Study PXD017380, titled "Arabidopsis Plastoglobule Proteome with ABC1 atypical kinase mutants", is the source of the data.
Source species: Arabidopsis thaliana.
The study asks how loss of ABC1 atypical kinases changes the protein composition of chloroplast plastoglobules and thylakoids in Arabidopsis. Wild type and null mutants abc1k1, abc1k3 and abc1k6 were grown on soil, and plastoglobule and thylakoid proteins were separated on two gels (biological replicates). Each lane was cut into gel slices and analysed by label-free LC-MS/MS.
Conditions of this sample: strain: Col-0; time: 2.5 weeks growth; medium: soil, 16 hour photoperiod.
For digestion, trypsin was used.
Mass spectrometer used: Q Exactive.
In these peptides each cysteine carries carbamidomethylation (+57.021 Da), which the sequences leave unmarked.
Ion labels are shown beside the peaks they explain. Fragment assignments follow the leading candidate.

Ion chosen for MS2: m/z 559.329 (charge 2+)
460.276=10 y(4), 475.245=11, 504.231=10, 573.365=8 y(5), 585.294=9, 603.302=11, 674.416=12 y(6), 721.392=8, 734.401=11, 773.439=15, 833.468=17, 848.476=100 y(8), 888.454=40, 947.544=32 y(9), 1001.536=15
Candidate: GLVSSTLDVVK (confidence 99%)
Theoretical neutral mass: 1116.6390 Da; Explained intensity: 52%; Backbone bonds with an ion: 5 of 10; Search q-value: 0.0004; Observed mass: 1116.643 Da